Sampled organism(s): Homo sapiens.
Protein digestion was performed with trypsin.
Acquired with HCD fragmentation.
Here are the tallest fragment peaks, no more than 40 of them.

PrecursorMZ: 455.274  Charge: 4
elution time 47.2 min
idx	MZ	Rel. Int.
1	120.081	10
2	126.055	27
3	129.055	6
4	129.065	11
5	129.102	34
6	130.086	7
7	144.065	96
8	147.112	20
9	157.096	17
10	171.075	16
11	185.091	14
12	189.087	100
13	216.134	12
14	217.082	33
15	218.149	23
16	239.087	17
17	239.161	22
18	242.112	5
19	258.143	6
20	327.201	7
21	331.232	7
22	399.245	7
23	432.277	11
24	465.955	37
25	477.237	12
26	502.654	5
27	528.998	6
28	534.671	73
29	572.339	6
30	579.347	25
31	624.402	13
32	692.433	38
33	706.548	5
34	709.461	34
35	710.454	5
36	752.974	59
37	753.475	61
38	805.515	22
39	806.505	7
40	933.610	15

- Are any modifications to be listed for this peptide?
  The answer is no.

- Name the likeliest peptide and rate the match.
  1. DTPSGISKVKILFTLAK 99%

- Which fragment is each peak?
  a2+ 189.087
y15+++ 534.671
y14++ 13C 753.475
y14++ 752.974
y6+ 692.433
y1-H2O+ 129.102
y13++ 709.461
b2+ 217.082
y5+ 579.347
y2+ 218.149
y7+ 805.515
y1+ 147.112
internal PS-CO 157.096
y8+ 933.610
internal PS 185.091
y11++ 624.402
internal SK 216.134
y4+ 432.277
imm. F 120.081
y3+ 331.232
y1-NH3+ 130.086
internal SGI 258.143
internal PSG 242.112

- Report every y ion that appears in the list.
  y1, y2, y3, y4, y5, y6, y7, y8, y11, y13, y14 and y15.

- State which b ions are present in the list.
  b2.

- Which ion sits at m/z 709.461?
  m/z 709.461 is identified as y13++, representing the last 13 residues (GISKVKILFTLAK), charge 2+.

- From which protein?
  Intraflagellar transport protein 122 homolog (IFT122, Q9HBG6), residues 988 to 1004.